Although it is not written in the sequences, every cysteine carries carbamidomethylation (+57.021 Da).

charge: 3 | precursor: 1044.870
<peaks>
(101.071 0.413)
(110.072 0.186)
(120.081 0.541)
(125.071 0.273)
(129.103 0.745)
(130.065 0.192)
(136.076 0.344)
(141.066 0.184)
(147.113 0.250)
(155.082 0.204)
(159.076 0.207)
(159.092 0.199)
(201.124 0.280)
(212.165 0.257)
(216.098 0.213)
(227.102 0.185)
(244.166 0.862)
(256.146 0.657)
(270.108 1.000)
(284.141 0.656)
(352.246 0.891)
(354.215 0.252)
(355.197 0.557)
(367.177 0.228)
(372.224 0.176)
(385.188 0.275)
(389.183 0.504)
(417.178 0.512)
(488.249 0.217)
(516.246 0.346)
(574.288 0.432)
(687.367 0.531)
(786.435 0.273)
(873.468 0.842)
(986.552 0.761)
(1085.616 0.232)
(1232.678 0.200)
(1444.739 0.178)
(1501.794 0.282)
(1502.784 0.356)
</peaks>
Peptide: GEPWTFLVRESLSQ[+0.9840]PGDFVLSVLSDQPK (50%); GEPWTFLVRESLSQPGDFVLSVLSDQPK selected as M+1 (40%)
Protein match: Tyrosine-protein phosphatase non-receptor type 6 (PTPN6, P29350); Protein positions: 128-155; Protein's organism: Homo sapiens; Measured neutral mass: 3131.588 Da
Labelled peaks for the first candidate:
* 101.071 = imm Q
* 120.081 = imm F
* 129.103 = y1-H2O
* 147.113 = y1
* 155.082 = internal PG
* 159.076 = a2
* 159.092 = imm W
* 201.124 = internal SL
* 227.102 = internal EP
* 244.166 = y2
* 256.146 = internal PW-CO
* 270.108 = internal PGD
* 284.141 = internal PW
* 354.215 = y3-H2O
* 355.197 = y3-NH3
* 367.177 = internal PWT-H2O
* 372.224 = y3
* 385.188 = internal PWT
* 417.178 = internal PGDF
* 516.246 = internal PGDFV
* 574.288 = y5
* 687.367 = y6
* 786.435 = y7
* 873.468 = y8
* 986.552 = y9
* 1085.616 = y10
* 1232.678 = y11
* 1501.794 = y14
* 1502.784 = y14 iso1

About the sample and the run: Species: Homo sapiens. The sample: material: peripheral blood mononuclear cells; treatment: inflammatory stimulation; extract: nuclear proteins; method: Q Exactive LC-MS/MS. Enzymatic digestion was performed using trypsin. Peptide fragmentation: HCD.